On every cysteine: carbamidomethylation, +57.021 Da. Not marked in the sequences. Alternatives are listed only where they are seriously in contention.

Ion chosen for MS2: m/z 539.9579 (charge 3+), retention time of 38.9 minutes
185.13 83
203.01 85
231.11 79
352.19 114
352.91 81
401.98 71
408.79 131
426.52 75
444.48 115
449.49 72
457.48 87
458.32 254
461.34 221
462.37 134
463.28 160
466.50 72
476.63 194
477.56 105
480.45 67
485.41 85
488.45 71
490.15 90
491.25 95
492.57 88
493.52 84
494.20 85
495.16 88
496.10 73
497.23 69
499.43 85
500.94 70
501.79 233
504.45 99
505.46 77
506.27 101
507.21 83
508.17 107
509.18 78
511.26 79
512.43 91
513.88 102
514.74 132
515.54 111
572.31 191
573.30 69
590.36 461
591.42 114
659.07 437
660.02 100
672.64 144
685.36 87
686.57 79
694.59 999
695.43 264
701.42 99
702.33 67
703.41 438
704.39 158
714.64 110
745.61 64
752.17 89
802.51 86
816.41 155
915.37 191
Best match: DDANRPFVLESVKK, 0.99
Modifications: none
Chemical formula: C71H116N20O23
Monoisotopic mass: 1616.8522 Da
Precursor mass error: -0.2 ppm
Cleavages seen: 8 of 13
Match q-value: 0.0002
Organism: Trypanosoma cruzi
Peak annotations: 461.34 -> y4, 590.36 -> y5, 703.41 -> y6, 802.51 -> y7, 659.07 -> y11++, 694.59 -> y12++, 752.17 -> y13++, 231.11 -> b2, 816.41 -> b7, 408.79 -> b7++, 915.37 -> b8, 458.32 -> b8++, 514.74 -> b9++, 672.64 -> b12++, 466.50 -> y8-H2O++, 203.01 -> a2, 572.31 -> b5 or y5-H2O, 591.42 -> y5 isotope, 704.39 -> y6 isotope

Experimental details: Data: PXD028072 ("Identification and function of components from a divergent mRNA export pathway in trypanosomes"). Sample species: Trypanosoma cruzi Dm28c. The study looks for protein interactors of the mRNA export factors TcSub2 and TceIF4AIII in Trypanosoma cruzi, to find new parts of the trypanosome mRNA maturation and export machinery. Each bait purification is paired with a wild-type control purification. Conditions of this sample: strain: Dm28c; genotype: wild type. The protease here was trypsin. Run on LTQ Orbitrap XL ETD. Expect fragment mass errors of up to 0.5 m/z.